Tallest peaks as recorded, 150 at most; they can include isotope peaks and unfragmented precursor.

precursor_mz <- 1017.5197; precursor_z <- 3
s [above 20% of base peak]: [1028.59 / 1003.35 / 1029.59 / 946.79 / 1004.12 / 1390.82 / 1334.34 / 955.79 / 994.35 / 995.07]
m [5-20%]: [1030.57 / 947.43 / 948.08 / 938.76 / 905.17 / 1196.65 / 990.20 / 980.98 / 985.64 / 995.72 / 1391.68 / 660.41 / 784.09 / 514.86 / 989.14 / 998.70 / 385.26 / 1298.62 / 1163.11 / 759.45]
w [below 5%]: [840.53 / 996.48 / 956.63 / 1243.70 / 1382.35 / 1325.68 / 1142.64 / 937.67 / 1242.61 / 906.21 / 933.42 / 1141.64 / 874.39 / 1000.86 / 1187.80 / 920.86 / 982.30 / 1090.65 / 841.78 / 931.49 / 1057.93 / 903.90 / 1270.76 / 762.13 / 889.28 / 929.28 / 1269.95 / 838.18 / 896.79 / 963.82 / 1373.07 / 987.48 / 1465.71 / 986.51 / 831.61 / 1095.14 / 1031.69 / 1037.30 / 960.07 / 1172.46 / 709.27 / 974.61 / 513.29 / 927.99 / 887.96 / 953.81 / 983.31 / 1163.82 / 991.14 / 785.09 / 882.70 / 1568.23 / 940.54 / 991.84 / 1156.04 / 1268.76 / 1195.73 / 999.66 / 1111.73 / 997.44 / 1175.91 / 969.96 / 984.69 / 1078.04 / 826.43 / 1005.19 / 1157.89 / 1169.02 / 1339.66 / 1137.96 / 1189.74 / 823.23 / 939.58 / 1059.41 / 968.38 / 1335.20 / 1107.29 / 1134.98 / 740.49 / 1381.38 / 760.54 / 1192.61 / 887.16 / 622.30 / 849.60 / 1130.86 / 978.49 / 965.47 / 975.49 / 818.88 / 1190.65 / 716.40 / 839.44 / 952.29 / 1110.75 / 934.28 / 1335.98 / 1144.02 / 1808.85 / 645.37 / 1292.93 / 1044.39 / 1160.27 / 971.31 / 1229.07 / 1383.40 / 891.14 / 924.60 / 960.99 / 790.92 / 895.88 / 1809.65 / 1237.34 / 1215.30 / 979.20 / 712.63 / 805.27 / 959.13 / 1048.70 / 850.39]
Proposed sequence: NLSSLESVQLDHN(+0.98)QLETLPGDVFGALPR
Est. probability: 45%
Could also be: N(+0.98)LSSLESVQLDHNQLETLPGDVFGALPR - 20%; NLSSLESVQLDHNQ(+0.98)LETLPGDVFGALPR - 20%; NLSSLESVQ(+0.98)LDHNQLETLPGDVFGALPR - 5%
Same sequence; the site is what is uncertain.
Source protein: Platelet glycoprotein V (GP5, P40197)
Peak labels for the leading candidate:
513.29  y5
660.41  y6
759.45  y7
760.54  y7 13C
784.09  b14^2+
874.39  y8
905.17  b16^2+
931.49  y9
940.54  b9-H2O
946.79  b17-H2O^2+
947.43  b17-NH3^2+
955.79  b17^2+
990.20  y18^2+
1003.35  b18-H2O^2+
1028.59  y10
1029.59  y10 13C
1141.64  y11
1242.61  y12
1268.76  y23^2+

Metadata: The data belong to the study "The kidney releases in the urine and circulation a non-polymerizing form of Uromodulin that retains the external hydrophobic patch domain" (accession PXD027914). Species sampled: Homo sapiens. The sample: method: Orbitrap Fusion Lumos, trypsin digest, CID. Protein digestion was performed with trypsin. The technique used to fragment the peptides was CID. Fragment tolerance: 0.5 m/z.